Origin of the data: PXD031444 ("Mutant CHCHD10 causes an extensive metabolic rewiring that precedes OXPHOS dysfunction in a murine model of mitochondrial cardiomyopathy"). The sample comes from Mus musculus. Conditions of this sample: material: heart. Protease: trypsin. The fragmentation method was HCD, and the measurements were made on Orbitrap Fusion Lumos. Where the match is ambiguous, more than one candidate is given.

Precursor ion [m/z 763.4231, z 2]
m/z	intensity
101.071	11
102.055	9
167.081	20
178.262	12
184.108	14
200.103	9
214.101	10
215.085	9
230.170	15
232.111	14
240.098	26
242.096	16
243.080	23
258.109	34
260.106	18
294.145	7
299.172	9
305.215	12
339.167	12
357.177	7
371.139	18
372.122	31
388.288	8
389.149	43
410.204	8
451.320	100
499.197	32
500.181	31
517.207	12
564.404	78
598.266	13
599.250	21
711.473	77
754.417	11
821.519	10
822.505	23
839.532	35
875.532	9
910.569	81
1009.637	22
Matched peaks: {"451.320": "y1 +K[+304.2071]", "564.404": "y2 +L", "711.473": "y3 +F", "839.532": "y4 +Q", "910.569": "y5 +A", "1009.637": "y6 +V", "260.106": "b2 +QM", "389.149": "b3 +E", "517.207": "b4 +Q", "821.519": "y4-H2O", "822.505": "y4-NH3", "242.096": "b2-H2O", "243.080": "b2-NH3", "371.139": "b3-H2O", "372.122": "b3-NH3", "499.197": "b4-H2O", "500.181": "b4-NH3", "598.266": "b5-H2O", "599.250": "b5-NH3", "101.071": "a1", "232.111": "a2", "754.417": "precursor-H2O++", "200.103": "int(AQ)", "240.098": "int(EQ-H2O)", "258.109": "int(EQ)", "299.172": "int(QVA)", "339.167": "int(EQV-H2O)", "357.177": "int(EQV)", "102.055": "imm. E", "305.215": "intact tag"}
What it could be: {"QMEQVAQFLK[+304.2071]": "99%"}
Mods: a TMTpro tag on K10
Molecular formula: C62[13C]7H113N15[15N]2O19S
Monoisotopic mass: 1524.8295 Da
Error: +1.4 ppm
Share of listed intensity explained: 88%
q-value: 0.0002
Taxon: Mus musculus
Residues whose order the peaks leave open: Q1-M2